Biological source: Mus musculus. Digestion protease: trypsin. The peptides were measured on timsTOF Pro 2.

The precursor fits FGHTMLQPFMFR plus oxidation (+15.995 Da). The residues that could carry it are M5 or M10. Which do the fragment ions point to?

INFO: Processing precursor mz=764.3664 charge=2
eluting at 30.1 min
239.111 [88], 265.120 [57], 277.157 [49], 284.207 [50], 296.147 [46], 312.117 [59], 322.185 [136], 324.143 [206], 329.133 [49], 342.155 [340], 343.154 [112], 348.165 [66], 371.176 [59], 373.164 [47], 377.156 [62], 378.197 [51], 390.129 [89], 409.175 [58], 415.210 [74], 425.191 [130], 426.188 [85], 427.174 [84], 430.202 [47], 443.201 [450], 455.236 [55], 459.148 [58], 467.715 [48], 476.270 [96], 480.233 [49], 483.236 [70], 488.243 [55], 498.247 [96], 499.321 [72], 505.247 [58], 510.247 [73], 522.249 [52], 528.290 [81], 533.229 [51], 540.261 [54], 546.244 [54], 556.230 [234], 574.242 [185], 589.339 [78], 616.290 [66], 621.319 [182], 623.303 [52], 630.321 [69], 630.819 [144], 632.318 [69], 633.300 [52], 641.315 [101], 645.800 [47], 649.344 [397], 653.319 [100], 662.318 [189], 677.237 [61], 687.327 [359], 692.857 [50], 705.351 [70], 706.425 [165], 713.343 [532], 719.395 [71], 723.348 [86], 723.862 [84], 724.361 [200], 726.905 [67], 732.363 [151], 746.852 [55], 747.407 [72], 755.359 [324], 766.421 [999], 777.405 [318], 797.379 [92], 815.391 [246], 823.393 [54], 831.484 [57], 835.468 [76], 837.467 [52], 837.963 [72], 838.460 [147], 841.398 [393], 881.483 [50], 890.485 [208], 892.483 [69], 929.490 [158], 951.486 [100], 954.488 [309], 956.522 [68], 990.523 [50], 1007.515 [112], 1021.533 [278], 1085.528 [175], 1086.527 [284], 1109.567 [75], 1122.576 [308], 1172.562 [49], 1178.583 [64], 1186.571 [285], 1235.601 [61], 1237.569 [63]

Answer: M10 (FGHTMLQPFM[Oxidation]FR). For b6 at 687.327, y5 at 713.343 and y6 at 841.398, M10 gives a match and placement on M5 gives none.

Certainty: 99%
Interpreted peaks:
- 322.185: y2
- 616.290: y4
- 713.343: y5
- 841.398: y6
- 954.488: y7
- 1085.528: y8
- 1186.571: y9
- 662.318: y10(2+)
- 342.155: b3
- 443.201: b4
- 574.242: b5
- 687.327: b6
- 815.391: b7
- 649.344: y5-CH4SO
- 777.405: y6-CH4SO
- 890.485: y7-CH4SO
- 1122.576: y9-CH4SO
- 630.321: y10-CH4SO(2+)
- 653.319: y10-H2O(2+)
- 324.143: b3-H2O
- 425.191: b4-H2O
- 556.230: b5-H2O
- 797.379: b7-H2O
- 415.210: a4
- 546.244: a5
- 732.363: p-CH4SO(2+)
- 755.359: p-H2O(2+)
- 427.174: internal GHTM
- 483.236: internal HTML